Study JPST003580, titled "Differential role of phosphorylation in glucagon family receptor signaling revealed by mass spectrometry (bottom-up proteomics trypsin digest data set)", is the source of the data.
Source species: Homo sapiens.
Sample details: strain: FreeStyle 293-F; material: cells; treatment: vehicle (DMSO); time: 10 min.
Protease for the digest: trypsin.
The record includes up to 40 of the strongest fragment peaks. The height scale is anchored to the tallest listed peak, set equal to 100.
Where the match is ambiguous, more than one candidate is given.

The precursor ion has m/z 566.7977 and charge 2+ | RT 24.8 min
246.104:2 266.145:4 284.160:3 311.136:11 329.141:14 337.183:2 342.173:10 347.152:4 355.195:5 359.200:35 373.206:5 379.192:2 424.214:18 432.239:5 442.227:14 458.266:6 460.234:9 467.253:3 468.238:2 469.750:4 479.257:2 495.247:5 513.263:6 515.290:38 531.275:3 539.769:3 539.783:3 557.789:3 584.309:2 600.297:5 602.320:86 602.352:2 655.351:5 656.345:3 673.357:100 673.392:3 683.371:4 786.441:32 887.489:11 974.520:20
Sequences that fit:
- [Carbamidomethyl]-TSTLASGVPSR [85%]
Modified residues: carbamidomethylation on the N-terminus
Formula: C46H81N15O18
Precursor error: -6.7 ppm
Cleavages seen: 8 of 10
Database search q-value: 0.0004
Fragment assignments: 673.357: y7, 602.320: y6, 515.290: y5, 359.200: y3, 786.441: y8, 974.520: y10, 329.141: b3-H2O, 442.227: b4-H2O, 887.489: y9, 342.173: y3-NH3, 460.234: b4, 513.263: b5-H2O, 458.266: y4, 600.297: b6-H2O, 655.351: y7-H2O, 432.239: a4, 373.206: internal STLA, 347.152: b3, 284.160: internal VPS, 557.789: precursor-H2O^2, 531.275: b5, 246.104: b2, 337.183: y7^2, 479.257: y10-NH3^2, 584.309: y6-H2O